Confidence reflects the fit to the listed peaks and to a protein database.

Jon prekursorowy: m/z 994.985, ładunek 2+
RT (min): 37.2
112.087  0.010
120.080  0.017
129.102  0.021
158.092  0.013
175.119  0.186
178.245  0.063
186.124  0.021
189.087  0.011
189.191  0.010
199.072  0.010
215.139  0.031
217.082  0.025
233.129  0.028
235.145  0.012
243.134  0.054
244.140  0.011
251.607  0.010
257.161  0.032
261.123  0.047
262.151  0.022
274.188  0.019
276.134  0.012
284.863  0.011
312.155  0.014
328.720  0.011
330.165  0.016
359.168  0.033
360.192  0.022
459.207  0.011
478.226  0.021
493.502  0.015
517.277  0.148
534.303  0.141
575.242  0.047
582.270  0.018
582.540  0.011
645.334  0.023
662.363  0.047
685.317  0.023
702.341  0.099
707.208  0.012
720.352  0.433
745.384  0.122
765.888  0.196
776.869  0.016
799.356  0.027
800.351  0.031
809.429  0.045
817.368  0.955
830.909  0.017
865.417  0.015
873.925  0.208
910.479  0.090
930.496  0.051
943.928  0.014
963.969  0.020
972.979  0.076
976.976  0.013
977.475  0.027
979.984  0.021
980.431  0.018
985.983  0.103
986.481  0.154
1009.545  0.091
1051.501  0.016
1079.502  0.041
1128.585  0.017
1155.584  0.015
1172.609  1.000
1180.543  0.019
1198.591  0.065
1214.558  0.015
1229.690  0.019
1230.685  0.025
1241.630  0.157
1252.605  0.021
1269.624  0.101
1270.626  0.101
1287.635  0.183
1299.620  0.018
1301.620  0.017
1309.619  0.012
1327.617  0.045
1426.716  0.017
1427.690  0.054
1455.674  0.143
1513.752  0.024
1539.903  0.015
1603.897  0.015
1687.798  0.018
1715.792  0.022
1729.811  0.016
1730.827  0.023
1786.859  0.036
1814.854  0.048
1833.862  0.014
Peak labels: 112.087 imm R-NH3, 120.080 imm F, 158.092 y1-NH3, 175.119 y1, 215.139 a2, 243.134 b2, 257.161 y2-NH3, 274.188 y2, 312.155 b3-H2O, 330.165 b3, 360.192 PYV internal, 459.207 b4, 478.226 NYVT internal, 517.277 y4-NH3, 534.303 y4, 645.334 y5-H2O, 685.317 b6-NH3, 702.341 b6, 765.888 y12++, 776.869 b13++, 799.356 b7-NH3, 865.417 y14-NH3++, 873.925 y14++, 985.983 prec-H2O++, 986.481 prec-NH3++, 1155.584 y9-H2O, 1269.624 y10-H2O, 1270.626 y10-H2O 13C, 1287.635 y10, 1426.716 y11-NH3, 1455.674 b12, 1513.752 y12-NH3, 1687.798 a14, 1715.792 b14, 1729.811 y14-NH3, 1730.827 y14-NH3 13C, 1786.859 a15, 1814.854 b15
ID: IESESRNYVTFEPYVR (firm)
Modifications: none
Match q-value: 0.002
Order taken from the database: I1-E2, S5-R6, N7-E12

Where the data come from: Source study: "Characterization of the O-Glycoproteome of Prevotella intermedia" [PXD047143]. Material from Prevotella intermedia ATCC 25611 = DSM 20706 was analysed. The sample: strain: ATCC 25611. The digesting enzyme was trypsin. MS used: Orbitrap Fusion Lumos.